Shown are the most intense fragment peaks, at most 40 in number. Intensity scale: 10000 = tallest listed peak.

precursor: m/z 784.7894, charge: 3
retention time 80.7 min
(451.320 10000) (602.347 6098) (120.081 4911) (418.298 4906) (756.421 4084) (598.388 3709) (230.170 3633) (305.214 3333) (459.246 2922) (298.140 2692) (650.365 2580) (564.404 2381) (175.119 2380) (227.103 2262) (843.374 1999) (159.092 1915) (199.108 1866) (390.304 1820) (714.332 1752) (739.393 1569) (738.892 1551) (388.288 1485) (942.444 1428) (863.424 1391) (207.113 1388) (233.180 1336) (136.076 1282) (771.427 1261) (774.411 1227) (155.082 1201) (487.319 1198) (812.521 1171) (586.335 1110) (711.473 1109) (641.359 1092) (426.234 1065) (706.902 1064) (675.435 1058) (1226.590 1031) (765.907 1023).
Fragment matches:
- y1 +K[+304.2071], 451.320
- y2 +L, 564.404
- b11++, 738.892
- b12++ +A, 774.411
- y3-NH3, 675.435
- imm. W, 159.092
- cleaved tag, 305.214
- b11++ M+1, 739.393
Match: [+304.2071]-SGDREALGLWSALQLK[+304.2071]
Match probability: 0.90
PTMs: a TMTpro tag on the N-terminus and a TMTpro tag on K16
Mass error: +0.2 ppm
Cleavages seen: 4 of 15
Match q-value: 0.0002
Observed mass: 2351.346 Da
Residues the ladder does not order: S1-S11, L13-Q14

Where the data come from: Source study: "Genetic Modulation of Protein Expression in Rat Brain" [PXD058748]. The sample was sourced from Rattus norvegicus. Sample details: material: whole brain. Peptides were generated by digestion with trypsin. Precursors were fragmented using HCD; instrument: Orbitrap Fusion.